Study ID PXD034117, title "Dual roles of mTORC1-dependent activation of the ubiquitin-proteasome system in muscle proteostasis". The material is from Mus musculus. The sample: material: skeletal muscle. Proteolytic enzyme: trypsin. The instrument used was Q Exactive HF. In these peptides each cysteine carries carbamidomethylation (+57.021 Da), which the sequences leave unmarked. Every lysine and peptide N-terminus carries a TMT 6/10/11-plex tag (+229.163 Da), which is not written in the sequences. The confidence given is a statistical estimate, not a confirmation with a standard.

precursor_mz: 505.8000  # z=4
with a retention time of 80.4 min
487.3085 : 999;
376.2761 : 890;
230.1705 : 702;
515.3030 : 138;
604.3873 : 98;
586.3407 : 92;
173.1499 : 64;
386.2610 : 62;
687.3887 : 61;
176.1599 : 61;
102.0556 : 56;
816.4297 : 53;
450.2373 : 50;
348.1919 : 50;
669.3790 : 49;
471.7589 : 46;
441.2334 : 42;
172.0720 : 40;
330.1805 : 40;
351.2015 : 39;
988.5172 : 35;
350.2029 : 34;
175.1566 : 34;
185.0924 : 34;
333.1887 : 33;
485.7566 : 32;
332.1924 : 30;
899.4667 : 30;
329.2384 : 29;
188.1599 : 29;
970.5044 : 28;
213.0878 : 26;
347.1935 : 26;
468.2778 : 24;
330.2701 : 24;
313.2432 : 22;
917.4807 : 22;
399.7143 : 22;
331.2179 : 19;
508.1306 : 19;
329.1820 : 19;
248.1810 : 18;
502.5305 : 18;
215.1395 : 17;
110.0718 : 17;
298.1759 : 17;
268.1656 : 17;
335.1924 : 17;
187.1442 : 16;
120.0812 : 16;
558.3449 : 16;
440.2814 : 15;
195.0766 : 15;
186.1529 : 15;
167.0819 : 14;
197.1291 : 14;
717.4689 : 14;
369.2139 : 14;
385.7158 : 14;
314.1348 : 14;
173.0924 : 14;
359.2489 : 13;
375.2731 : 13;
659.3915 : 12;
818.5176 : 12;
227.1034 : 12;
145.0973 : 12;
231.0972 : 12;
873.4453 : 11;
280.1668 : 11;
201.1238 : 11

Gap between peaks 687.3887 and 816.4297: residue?
The difference is 129.0410, which corresponds to glutamate (E), residue mass 129.0426.

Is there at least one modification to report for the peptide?
None.

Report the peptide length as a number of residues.
Number of residues: 15.

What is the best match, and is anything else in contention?
1. VGEATETALTTLVEK	very likely, 90%

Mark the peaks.
mz,ion
102.0556,imm. E
145.0973,internal-AT-CO
173.0924,internal-AT
187.1442,internal-LT-CO
197.1291,internal-LT-H2O
213.0878,internal-TE-H2O
215.1395,internal-LT
230.1705,cleaved tag
231.0972,internal-TE
329.2384,b1
359.2489,y1-NH3
376.2761,y1
386.2610,b2
487.3085,a3
515.3030,b3
558.3449,a4
586.3407,b4
604.3873,y3
659.3915,a5
669.3790,b5-H2O
687.3887,b5
717.4689,y4
816.4297,b6
818.5176,y5
899.4667,b7-H2O
917.4807,b7
970.5044,b8-H2O
988.5172,b8

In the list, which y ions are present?
y1, y3, y4 and y5.

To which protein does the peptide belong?
Sarcoplasmic/endoplasmic reticulum calcium ATPase 1 (Atp2a1, Q8R429), residues 437 to 451.

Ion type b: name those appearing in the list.
b1, b2, b3, b4, b5, b6, b7 and b8.

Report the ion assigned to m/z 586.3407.
The signal at m/z 586.3407 corresponds to b4, namely the first 4 residues (VGEA), charge 1+.